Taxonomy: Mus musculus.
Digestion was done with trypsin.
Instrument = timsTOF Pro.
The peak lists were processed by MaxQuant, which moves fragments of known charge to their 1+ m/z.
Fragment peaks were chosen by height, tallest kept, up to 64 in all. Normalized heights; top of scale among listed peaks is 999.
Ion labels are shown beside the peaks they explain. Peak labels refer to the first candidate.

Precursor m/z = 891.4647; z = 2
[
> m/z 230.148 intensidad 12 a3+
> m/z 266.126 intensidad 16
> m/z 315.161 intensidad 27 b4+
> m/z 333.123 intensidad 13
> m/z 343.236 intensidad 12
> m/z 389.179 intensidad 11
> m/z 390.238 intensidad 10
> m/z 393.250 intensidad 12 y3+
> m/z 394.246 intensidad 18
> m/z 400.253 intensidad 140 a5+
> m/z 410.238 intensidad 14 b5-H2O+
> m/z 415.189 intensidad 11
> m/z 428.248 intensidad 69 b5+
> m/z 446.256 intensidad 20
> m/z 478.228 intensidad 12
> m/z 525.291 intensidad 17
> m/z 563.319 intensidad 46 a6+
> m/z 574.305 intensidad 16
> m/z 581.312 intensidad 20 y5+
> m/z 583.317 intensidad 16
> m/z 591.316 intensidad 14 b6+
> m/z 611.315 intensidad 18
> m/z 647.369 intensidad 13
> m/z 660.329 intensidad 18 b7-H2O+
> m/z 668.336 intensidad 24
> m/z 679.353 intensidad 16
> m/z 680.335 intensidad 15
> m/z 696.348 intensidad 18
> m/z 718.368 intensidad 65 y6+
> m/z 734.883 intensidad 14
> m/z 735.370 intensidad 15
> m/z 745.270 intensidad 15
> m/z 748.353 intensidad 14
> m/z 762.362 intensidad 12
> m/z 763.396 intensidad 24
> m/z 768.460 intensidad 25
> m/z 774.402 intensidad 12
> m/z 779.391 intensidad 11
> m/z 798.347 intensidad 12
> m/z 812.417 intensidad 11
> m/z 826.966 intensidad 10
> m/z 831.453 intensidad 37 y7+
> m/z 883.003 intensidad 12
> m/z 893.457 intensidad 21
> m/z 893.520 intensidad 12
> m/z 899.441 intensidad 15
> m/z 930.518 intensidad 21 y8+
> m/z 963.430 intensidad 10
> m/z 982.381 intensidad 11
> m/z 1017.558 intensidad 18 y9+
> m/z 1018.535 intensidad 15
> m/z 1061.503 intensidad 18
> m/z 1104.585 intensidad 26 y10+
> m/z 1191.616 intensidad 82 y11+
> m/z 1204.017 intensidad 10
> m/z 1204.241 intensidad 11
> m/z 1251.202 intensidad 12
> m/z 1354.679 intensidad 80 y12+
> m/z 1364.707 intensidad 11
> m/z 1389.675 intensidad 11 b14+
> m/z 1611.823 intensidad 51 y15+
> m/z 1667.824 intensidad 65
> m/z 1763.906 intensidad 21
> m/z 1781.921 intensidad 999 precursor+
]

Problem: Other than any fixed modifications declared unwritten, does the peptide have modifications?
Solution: None to report.

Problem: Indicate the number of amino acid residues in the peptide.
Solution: Its length is 17 residues.

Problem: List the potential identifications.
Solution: {"LGSGIYSSSVLHGMVFK": "confident"}

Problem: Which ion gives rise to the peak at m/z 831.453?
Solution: What appears at m/z 831.453 is y7+, namely the last 7 residues (LHGMVFK), charge 1+.

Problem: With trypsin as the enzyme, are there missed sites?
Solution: No missed sites.